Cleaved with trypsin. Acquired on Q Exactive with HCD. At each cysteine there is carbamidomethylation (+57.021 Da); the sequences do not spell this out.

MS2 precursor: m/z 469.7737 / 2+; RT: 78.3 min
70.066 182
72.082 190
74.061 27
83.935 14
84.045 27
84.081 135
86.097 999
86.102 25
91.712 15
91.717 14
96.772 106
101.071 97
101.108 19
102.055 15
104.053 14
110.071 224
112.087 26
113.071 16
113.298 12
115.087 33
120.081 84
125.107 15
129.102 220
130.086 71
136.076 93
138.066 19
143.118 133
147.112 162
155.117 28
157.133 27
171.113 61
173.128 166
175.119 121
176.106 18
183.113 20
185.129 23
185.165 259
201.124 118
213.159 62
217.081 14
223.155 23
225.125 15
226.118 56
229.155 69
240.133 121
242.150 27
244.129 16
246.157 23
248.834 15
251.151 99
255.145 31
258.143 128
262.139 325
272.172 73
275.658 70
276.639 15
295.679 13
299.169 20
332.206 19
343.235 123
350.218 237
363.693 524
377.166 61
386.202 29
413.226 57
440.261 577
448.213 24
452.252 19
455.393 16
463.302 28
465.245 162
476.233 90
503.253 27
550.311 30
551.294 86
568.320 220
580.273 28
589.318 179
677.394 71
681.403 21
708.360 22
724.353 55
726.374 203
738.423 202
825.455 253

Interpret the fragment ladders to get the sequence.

Precursor at m/z 469.7737 and 2+, hence neutral mass 937.533 Da.

The y series is read from the C-terminus and starts from water plus a proton (19.018):
y1 147.112: +128.094 = K
y2 262.139: +115.027 = D
y3 377.166: +115.027 = D
y4 476.233: +99.067 = V
y5 589.318: +113.085 = L/I
y6 726.374: +137.056 = H
Remaining mass between the last y ion and MH+: 212.17 = a gap, perhaps L/I + V

For the b series, read from the N-terminus and start from a proton (1.007):
b2 213.159: +212.152 = a gap, perhaps L/I + V
b3 350.218: +137.059 = H
b4 463.302: +113.084 = L/I
b6 677.394: +214.092 = a gap, perhaps D + V
Final b -> MH+ less water: 243.14 = a gap, perhaps D + K, or R + S

Partial sequence: {212.152}HLVDDK. L = Leu or Ile.

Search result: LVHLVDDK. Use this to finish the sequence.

212.152: LV, 212.152 by calculation
Total: 937.523 Da calculated, 937.533 Da from the precursor.

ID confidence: 90%
Annotated peaks: {"imm(V)": 72.08, "imm(K-NH3)": 84.08, "imm(L/I)": 86.10, "imm(K)": 101.11, "imm(H)": 110.07, "y1-H2O": 129.10, "y1-NH3": 130.09, "y1": 147.11, "a2": 185.17, "b2": 213.16, "internal HL-CO": 223.16, "y2-H2O": 244.13, "internal HL": 251.15, "y2": 262.14, "b3-H2O": 332.21, "b3": 350.22, "y6++": 363.69, "y3": 377.17, "y7++": 413.23, "b4": 463.30, "internal HLVD": 465.25, "y4": 476.23, "y5": 589.32, "b6": 677.39, "y6-H2O": 708.36, "y6": 726.37}